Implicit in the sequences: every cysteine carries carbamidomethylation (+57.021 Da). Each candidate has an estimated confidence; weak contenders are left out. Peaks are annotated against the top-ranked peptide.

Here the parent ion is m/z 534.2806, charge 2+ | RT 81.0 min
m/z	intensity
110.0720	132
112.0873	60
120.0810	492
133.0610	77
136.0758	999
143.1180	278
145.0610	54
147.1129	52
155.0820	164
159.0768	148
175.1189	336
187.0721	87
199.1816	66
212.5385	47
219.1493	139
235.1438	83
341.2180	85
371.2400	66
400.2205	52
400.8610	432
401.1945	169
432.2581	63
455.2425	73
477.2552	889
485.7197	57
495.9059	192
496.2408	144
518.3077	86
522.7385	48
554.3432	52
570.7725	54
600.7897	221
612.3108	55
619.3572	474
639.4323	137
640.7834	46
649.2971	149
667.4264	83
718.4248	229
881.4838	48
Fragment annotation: y1 (175.1189) | y3 (371.2400) | y4 (518.3077) | y5 (619.3572) | y6 (718.4248) | y7 (881.4838) | b2 (187.0721) | a2 (159.0768) | immonium R-NH3 (112.0873) | immonium F (120.0810) | immonium Y (136.0758)
Shortlist: {"DAYVTFPVR": "99%"}
Formula: C50H74N12O14
Theoretical neutral mass: 1066.5447 Da
Bonds covered: 6 of 8
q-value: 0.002
From protein: Proteolipid protein 2 (PLP2, Q04941)
Position in protein: 128-136
Organism: Homo sapiens
Measured neutral mass: 1066.547 Da
Cleavage: one end was not made by the enzyme
Residues the ladder does not order: D1-A2, P7-V8

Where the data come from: Sample source (organism): Homo sapiens. Brain microvessel protein solubilised with sodium deoxycholate, FASP digestion with Lys-C and trypsin, C18 desalting; 180 min reversed-phase gradient on UltiMate 3000 nanoLC coupled to Q Exactive HF, positive mode data-dependent acquisition. Peptides were generated by digestion with trypsin. Spectra were recorded on Q Exactive HF using HCD fragmentation.